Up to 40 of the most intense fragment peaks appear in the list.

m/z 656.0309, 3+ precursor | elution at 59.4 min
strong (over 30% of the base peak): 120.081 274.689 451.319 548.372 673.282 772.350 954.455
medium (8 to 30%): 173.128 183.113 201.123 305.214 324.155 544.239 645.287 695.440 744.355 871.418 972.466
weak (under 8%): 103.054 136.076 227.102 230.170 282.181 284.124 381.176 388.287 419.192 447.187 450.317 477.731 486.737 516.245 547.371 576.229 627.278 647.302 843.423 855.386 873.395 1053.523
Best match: VTPPEGYEVVTVFPK[TMTpro] (firm, 99%)
Share of listed intensity explained: 79%
Bond coverage: 7 of 14
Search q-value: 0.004
Protein: PDZ and LIM domain protein 1 (PDLIM1, O00151)
Organism: Homo sapiens
Measured neutral mass: 1965.071 Da
Explained peaks: 120.081 = F immonium, 136.076 = Y immonium, 173.128 = a(2)+, 183.113 = b(2)-H2O+, 201.123 = b(2)+, 227.102 = internal-PE, 274.689 = y(2)++, 284.124 = internal-PEG, 305.214 = intact tag, 324.155 = internal-PPE, 381.176 = internal-PPEG, 447.187 = internal-PEGY, 451.319 = y(1)+, 544.239 = internal-PPEGY, 548.372 = y(2)+, 576.229 = internal-PEGYE, 673.282 = internal-PPEGYE, 695.440 = y(3)+, 744.355 = b(7)+, 855.386 = b(8)-H2O+, 873.395 = b(8)+, 954.455 = b(9)-H2O+, 972.466 = b(9)+, 1053.523 = b(10)-H2O+

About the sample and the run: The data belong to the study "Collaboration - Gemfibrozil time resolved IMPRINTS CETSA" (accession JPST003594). Sampled organism(s): Homo sapiens. Time-resolved IMPRINTS-CETSA (thermal shift proteomics) study of PC3 prostate cancer cells treated with 1 mM gemfibrozil, to find proteins whose thermal stability changes over time after treatment. DMSO control and four treatment times (30 min, 2 h, 6 h, 12 h) in three biological replicates were TMT16-multiplexed per heating temperature and fractionated before LC-MS. Sample details: strain: PC3; fraction: 8. Proteolysis: trypsin. Setup: Q Exactive, HCD.